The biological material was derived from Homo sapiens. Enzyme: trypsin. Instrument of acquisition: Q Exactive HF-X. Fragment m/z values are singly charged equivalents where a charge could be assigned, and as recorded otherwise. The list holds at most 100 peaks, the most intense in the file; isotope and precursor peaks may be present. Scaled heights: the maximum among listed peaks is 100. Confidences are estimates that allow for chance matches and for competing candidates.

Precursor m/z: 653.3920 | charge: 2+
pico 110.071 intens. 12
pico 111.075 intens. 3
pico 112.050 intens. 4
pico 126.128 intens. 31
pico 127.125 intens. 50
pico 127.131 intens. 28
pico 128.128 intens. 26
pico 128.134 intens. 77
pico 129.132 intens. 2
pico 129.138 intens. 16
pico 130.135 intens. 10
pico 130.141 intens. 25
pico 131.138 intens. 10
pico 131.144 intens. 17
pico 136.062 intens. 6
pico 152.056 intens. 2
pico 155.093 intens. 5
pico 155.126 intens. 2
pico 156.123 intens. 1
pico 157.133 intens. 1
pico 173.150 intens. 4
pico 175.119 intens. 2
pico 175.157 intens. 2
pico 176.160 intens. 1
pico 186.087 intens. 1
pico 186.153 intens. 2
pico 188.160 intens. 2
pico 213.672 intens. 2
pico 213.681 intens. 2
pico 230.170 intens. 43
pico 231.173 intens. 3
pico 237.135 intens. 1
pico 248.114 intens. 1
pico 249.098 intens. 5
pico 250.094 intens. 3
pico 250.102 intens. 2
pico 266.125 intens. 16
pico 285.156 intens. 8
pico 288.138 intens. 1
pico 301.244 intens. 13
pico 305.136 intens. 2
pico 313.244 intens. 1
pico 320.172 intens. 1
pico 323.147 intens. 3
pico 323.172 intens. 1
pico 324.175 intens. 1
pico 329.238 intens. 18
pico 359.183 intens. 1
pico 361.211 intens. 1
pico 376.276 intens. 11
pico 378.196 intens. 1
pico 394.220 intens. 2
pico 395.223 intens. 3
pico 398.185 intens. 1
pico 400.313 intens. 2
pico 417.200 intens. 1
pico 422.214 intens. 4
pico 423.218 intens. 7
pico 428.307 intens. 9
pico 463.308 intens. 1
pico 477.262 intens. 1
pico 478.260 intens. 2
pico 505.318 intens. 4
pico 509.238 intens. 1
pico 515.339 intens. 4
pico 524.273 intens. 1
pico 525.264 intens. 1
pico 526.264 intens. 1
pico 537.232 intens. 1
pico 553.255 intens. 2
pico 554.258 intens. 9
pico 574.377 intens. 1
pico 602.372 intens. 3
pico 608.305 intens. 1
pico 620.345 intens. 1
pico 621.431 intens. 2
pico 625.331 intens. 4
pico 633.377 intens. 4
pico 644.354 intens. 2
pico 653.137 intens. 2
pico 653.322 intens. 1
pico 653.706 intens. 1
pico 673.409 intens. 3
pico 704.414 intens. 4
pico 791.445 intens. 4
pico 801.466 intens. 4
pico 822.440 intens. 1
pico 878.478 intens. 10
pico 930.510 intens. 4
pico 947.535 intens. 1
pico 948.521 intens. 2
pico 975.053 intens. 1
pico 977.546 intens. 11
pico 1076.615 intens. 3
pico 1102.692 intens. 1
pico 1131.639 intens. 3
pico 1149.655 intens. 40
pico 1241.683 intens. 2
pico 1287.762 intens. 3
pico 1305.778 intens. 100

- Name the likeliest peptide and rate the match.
  [+229.1629]-VVSSAQEK[+229.1629] (secure)

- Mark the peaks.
  m/z 1305.778: precursor
m/z 128.134: reporter ion
m/z 127.125: reporter ion
m/z 230.170: tag ion
m/z 126.128: reporter ion
m/z 127.131: reporter ion
m/z 128.128: reporter ion
m/z 130.141: reporter ion
m/z 329.238: b1
m/z 131.144: reporter ion
m/z 129.138: reporter ion
m/z 301.244: a1
m/z 376.276: y1
m/z 977.546: y7
m/z 878.478: y6
m/z 130.135: reporter ion
m/z 131.138: reporter ion
m/z 428.307: b2
m/z 801.466: b6
m/z 633.377: y3
m/z 515.339: b3
m/z 791.445: y5
m/z 930.510: b7
m/z 505.318: y2
m/z 704.414: y4
m/z 602.372: b4
m/z 673.409: b5
m/z 231.173: tag ion iso1
m/z 129.132: reporter ion
m/z 400.313: a2
m/z 574.377: a4

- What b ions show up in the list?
  b1, b2, b3, b4, b5, b6 and b7.

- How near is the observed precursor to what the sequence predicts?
  -0.9 ppm, based on a calculated m/z of 653.3926.